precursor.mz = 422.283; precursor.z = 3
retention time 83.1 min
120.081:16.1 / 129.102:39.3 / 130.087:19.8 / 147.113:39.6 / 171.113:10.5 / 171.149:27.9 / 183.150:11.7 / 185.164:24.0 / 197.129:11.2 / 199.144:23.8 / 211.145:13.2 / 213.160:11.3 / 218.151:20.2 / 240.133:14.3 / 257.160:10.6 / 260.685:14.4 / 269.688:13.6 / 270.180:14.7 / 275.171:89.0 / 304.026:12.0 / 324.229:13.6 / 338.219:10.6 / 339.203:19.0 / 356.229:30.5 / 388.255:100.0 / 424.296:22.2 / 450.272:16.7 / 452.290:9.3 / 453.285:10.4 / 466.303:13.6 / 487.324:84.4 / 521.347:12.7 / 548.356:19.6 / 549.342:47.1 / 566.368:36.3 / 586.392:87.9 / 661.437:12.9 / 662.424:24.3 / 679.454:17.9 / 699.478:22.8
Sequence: QKVPLIVVIGAK
ID confidence: 99%
Other possibilities: n/a
PTMs: none
Monoisotopic mass: 1263.8278 Da
Share of listed intensity explained: 89%
Cleavages seen: 10 of 11
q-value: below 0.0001
Protein: Threonine--tRNA ligase (thrS, A0AAI8QHB7)
Taxon: Helicobacter cinaedi
Observed mass: 1263.827 Da
Peak labels: 120.081 [b2-H2O^2+]; 129.102 [y1-H2O]; 130.087 [y1-NH3]; 147.113 [y1]; 171.113 [int IG]; 171.149 [int VV-CO]; 183.150 [int PL-CO]; 185.164 [int IV-CO]; 197.129 [int VP]; 199.144 [int VV]; 211.145 [int PL]; 213.160 [int IV]; 218.151 [y2]; 240.133 [b2-NH3]; 257.160 [b2]; 270.180 [int VIG]; 275.171 [y3]; 324.229 [int PLI]; 338.219 [b3-H2O]; 339.203 [b3-NH3]; 356.229 [b3]; 388.255 [y4]; 453.285 [b4]; 487.324 [y5]; 548.356 [b5-H2O]; 549.342 [b5-NH3]; 566.368 [b5]; 586.392 [y6]; 661.437 [b6-H2O]; 662.424 [b6-NH3]; 679.454 [b6]; 699.478 [y7]

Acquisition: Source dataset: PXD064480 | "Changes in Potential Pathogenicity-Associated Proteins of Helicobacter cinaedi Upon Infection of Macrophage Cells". Origin (species): Helicobacter cinaedi CCUG 18818 = ATCC BAA-847. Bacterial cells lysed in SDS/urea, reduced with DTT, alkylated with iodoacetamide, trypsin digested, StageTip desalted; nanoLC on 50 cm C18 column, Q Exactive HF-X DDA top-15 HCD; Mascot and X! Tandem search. Sample conditions: strain: ATCC BAA-847. Cleavage enzyme: trypsin.